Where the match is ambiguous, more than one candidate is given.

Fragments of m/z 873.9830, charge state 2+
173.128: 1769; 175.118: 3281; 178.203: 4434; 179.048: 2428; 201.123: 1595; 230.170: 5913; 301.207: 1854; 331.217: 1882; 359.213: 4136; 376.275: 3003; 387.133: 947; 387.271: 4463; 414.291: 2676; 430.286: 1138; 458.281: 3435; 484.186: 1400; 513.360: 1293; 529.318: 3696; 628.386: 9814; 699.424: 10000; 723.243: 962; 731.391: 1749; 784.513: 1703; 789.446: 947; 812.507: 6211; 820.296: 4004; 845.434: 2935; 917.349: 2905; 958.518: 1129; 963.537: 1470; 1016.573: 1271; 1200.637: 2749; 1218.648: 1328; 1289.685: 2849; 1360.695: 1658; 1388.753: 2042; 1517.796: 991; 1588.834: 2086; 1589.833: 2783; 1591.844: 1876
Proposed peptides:
1. (+229.16)-EVAW(+15.99)NLTSVDLVR - 90%
Formula: C75[13C]4H128N19[15N]O24
Calculated mass: 1745.9515 Da
Error: -0.0 ppm
Matched intensity: 41%
Backbone bonds with an ion: 8 of 12
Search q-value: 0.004
Order taken from the database: T7-D10, L11-V12
Peaks accounted for: 175.118 [y1]; 230.170 [whole tag]; 331.217 [a1]; 359.213 [b1]; 387.271 [y3]; 430.286 [a2]; 458.281 [b2]; 529.318 [b3]; 731.391 [b4]; 789.446 [y7]; 845.434 [b5]; 958.518 [b6]; 1016.573 [y9]; 1200.637 [y10-H2O]; 1218.648 [y10]; 1289.685 [y11]; 1360.695 [b10]; 1388.753 [y12]

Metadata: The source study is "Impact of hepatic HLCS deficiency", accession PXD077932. Sample organism: Mus musculus. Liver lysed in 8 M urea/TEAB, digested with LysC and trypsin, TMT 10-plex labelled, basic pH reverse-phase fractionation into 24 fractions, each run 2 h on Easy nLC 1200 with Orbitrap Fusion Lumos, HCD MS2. The sample: run type: fraction series; material: liver; genotype: Hlcs floxed; time: 24 h fasted; tmt mix: eGFP-injected control and iCre-injected Hlcs liver knockout; fraction: 14. The proteins had been digested by trypsin. Fragmentation was carried out by HCD, with Orbitrap Fusion Lumos as the instrument.